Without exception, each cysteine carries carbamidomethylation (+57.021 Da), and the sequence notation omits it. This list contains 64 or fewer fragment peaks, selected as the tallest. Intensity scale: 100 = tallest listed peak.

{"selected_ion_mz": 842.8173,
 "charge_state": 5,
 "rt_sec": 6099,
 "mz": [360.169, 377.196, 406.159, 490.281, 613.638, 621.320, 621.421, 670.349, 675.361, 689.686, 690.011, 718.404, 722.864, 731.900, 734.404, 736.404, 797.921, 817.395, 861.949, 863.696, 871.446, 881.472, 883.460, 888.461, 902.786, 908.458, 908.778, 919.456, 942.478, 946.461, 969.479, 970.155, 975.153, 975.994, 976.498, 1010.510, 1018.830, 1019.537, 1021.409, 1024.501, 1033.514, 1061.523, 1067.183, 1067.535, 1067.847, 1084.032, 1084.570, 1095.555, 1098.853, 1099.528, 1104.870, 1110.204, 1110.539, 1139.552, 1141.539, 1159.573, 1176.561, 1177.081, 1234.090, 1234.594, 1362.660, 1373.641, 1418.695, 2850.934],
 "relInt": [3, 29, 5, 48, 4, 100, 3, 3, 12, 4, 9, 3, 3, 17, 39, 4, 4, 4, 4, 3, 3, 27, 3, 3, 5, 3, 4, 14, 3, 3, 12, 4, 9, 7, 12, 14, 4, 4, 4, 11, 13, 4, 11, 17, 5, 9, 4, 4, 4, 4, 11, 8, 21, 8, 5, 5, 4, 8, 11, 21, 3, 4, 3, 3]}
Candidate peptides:
* KENKNEKVIEHIMEDLDTNADKQLSFEEFIMLMAR with an M+1 precursor (confidence 0.60)
* KENKNEKVIEHIMEDLDTN(deam)ADKQLSFEEFIMLMAR (confidence 0.15)
* KENKNEKVIEHIMEDLDTNADKQ(deam)LSFEEFIMLMAR (confidence 0.15)
Source protein: Protein S100-A9 (S100A9, P06702) | Organism: Homo sapiens | Precursor neutral mass: 4209.050 Da (M+1 peak)
Fragment annotation, taking the likeliest candidate: 621.32 (y5) | 490.28 (y4) | 734.40 (y6) | 377.20 (y3) | 881.47 (y7) | 1110.54 (b28^3+ isotope) | 1234.59 (b21^2+ isotope) | 731.90 (b12^2+) | 1010.51 (y8) | 919.46 (b15^2+) | 1033.51 (b17^2+) | 675.36 (b11^2+) | 976.50 (b16^2+ isotope) | 1067.18 (b27^3+) | 1024.50 (b17-18^2+) | 1234.09 (b21^2+) | 975.15 (b25^3+) | 1084.03 (b18^2+) | 1110.20 (b28^3+) | 1139.55 (y9) | 975.99 (b16^2+) | 406.16 (int(FEE)) | 1176.56 (b20^2+) | 861.95 (b14^2+) | 1373.64 (y11) | 1418.70 (b24^2+) | 908.46 (b23^3+) | 871.45 (b7) | 360.17 (y3-17)

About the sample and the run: Sample origin: Homo sapiens. Sample details: clinical group: rheumatoid arthritis; material: CD4+ T cells; method: LC-MS/MS Q Exactive. Protease used: trypsin. Fragmentation method: HCD.